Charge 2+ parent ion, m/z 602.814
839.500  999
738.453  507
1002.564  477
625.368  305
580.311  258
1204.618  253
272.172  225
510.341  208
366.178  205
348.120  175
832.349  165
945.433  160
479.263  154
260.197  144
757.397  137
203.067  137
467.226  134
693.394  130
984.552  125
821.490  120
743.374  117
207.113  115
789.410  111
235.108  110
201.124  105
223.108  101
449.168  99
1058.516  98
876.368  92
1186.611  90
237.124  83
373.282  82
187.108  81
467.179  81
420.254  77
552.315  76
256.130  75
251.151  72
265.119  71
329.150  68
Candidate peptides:
1. DSYTLDHIIK (prob. 99%)
Modified residues: none | Chemical formula: C54H85N13O18 | Calculated mass: 1203.6136 Da | Bond coverage: 8 of 9 | Source protein: Pescadillo homolog (NOP7, P53261) | Protein positions: 110-119 | Measured neutral mass: 1203.613 Da
Fragment ions:
  203.07 b2
  237.12 int. YT-CO
  251.15 int. HI
  260.20 y2
  265.12 int. YT
  348.12 b3-H2O
  366.18 int. LDH
  373.28 y3
  420.25 y7²⁺
  449.17 b4-H2O
  467.18 b4
  467.23 int. TLDH
  479.26 int. LDHI
  510.34 y4
  625.37 y5
  738.45 y6
  821.49 y7-H2O
  832.35 b7
  839.50 y7
  945.43 b8
  984.55 y8-H2O
  1002.56 y8
  1058.52 b9
  1204.62 parent

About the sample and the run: The material is from Saccharomyces cerevisiae. Sample conditions: material: affinity pull-down eluate. Cleavage enzyme: trypsin. These spectra were measured on Orbitrap Fusion Lumos. The peak lists were processed by MaxQuant, which moves fragments of known charge to their 1+ m/z.